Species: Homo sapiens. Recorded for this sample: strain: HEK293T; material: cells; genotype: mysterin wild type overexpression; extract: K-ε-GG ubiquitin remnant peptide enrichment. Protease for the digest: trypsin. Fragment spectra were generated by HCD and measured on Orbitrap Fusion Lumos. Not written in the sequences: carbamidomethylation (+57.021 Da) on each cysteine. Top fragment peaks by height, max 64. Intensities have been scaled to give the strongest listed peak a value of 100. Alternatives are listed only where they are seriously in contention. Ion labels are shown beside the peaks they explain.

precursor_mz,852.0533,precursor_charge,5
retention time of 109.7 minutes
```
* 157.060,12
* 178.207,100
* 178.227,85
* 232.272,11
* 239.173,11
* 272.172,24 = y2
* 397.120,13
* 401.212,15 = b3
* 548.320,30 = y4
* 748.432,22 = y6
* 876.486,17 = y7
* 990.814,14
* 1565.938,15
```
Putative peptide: TGK[GG]PLSVELGPGIMGAIFDGIQRPLSDISSQTQSIYIPR
P(correct): 0.60
Alternatives: something unlisted, 0.40